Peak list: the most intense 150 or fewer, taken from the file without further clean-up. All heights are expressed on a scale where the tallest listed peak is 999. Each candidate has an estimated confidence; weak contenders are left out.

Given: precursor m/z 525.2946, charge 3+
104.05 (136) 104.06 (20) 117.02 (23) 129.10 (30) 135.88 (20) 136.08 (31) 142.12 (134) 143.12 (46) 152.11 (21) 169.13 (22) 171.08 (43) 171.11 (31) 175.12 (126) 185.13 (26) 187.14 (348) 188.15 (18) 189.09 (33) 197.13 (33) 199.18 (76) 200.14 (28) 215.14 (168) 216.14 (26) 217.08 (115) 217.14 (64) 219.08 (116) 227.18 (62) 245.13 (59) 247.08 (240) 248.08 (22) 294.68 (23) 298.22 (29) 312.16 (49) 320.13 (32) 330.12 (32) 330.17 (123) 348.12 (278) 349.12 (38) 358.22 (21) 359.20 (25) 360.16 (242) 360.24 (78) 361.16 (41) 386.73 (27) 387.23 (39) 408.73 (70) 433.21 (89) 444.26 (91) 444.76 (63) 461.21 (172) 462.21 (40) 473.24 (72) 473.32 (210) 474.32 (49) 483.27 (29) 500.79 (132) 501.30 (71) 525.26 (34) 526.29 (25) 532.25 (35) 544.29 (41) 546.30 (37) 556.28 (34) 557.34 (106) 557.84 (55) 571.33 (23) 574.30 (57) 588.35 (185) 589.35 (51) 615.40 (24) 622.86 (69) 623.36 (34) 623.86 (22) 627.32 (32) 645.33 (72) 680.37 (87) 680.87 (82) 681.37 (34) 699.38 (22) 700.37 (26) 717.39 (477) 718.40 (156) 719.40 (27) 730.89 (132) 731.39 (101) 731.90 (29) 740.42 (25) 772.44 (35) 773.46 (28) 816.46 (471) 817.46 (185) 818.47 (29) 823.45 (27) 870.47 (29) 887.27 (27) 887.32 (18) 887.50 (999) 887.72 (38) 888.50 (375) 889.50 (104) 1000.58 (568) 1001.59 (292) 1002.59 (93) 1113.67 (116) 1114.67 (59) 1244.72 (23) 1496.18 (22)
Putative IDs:
  ITDMLLAVEDIGKR (confidence 99%)
Mods: none | Error: +4.7 ppm | Explained intensity: 90% | Protein: Glycolate oxidase (SAMN02745219_02946, A0A1M6KQQ4) | Measured neutral mass: 1572.862 Da
Fragment ions:
104.05,Imm-M
143.12,internal-AV-CO
152.11,y2(2+)
171.11,internal-AV
175.12,y1
185.13,internal-LA
187.14,a2
188.15,a2 13C
189.09,internal-TD-CO
197.13,b2-H2O
199.18,internal-LL-CO
215.14,b2
216.14,b2 13C
217.08,internal-TD
217.14,internal-ML-CO
219.08,internal-DM-CO
227.18,internal-LL
245.13,internal-ML
247.08,internal-DM
248.08,internal-DM 13C
294.68,y5(2+)
312.16,b3-H2O
330.17,b3
348.12,internal-TDM
349.12,internal-TDM 13C
358.22,internal-MLL
359.20,y6(2+)
360.16,internal-DML
360.24,y3
361.16,internal-DML 13C
408.73,y7(2+)
433.21,a4
444.26,y8(2+)
444.76,y8(2+) 13C
461.21,b4
462.21,b4 13C
473.24,internal-DMLL
473.32,y4
474.32,y4 13C
500.79,y9(2+)
501.30,y9(2+) 13C
546.30,a5
556.28,b5-H2O
557.34,y10(2+)
557.84,y10(2+) 13C
571.33,y5-NH3
574.30,b5
588.35,y5
589.35,y5 13C
622.86,y11(2+)
623.36,y11(2+) 13C
623.86,y11(2+) 13C2
680.37,y12(2+)
680.87,y12(2+) 13C
681.37,y12(2+) 13C2
699.38,y6-H2O
700.37,b13(2+)
717.39,y6
718.40,y6 13C
719.40,y6 13C2
730.89,y13(2+)
731.39,y13(2+) 13C
731.90,y13(2+) 13C2
816.46,y7
817.46,y7 13C
818.47,y7 13C2
870.47,y8-NH3
887.50,y8
888.50,y8 13C
889.50,y8 13C2
1000.58,y9
1001.59,y9 13C
1002.59,y9 13C2
1113.67,y10
1114.67,y10 13C
1244.72,y11

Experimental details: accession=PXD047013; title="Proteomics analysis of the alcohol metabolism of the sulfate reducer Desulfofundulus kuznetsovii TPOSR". Sample origin: Desulfofundulus sp. TPOSR. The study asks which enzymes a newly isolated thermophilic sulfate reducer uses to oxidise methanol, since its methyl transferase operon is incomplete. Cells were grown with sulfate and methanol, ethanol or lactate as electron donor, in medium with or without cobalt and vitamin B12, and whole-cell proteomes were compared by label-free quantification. Experimental condition: strain: TPOSR (DSM 110707); genome: GCF_011393055.1; material: cells; treatment: lactate (20 mM) as electron donor; time: mid-exponential phase. Enzyme used for proteolysis: trypsin. Precursors were fragmented using HCD; instrument: Orbitrap Exploris 480.